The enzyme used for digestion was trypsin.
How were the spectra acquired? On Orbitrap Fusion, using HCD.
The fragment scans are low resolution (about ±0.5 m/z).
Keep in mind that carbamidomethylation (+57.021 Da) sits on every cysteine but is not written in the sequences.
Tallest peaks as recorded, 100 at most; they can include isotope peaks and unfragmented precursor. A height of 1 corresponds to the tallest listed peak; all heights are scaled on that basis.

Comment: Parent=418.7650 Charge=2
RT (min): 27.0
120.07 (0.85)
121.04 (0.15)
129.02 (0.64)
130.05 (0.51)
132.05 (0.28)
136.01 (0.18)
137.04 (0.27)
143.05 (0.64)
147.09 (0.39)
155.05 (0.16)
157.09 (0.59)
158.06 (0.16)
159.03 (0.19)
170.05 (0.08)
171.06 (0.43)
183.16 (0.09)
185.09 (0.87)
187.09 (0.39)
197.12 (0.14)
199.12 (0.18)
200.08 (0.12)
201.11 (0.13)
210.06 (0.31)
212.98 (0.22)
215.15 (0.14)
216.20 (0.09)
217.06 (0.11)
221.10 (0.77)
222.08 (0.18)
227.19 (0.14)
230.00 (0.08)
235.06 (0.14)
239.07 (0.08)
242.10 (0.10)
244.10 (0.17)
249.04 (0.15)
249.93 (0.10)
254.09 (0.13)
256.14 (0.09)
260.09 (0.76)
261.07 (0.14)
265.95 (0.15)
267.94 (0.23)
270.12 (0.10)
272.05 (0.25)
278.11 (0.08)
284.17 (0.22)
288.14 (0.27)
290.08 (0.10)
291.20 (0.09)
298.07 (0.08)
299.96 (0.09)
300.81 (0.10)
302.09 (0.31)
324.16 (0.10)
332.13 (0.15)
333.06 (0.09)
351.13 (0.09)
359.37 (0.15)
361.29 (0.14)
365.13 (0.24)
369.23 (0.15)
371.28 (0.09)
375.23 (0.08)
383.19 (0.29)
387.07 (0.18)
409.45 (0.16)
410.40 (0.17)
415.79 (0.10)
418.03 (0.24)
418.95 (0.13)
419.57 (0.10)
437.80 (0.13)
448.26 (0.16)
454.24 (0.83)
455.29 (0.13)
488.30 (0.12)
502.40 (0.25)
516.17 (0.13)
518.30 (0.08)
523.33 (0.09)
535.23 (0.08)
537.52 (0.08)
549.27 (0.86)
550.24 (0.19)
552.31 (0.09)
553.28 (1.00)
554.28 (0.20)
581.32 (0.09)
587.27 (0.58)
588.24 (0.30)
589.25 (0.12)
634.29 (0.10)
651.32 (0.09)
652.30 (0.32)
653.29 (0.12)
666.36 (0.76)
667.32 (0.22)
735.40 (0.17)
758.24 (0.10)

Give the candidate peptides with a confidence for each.
AVIVAPTR[+10.0083]
Match confidence: fairly high, 95%

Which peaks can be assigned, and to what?
143.05 a2+; 171.06 b2+; 185.09 y1+; 256.14 a3+; 284.17 b3+; 365.13 y3-H2O+ or b4-H2O+; 383.19 y3+ or b4+; 454.24 y4+; 455.29 y4+ isotope; 553.28 y5+; 554.28 y5+ isotope; 634.29 b7-H2O+; 652.30 b7+; 653.29 b7+ isotope; 666.36 y6+; 667.32 y6+ isotope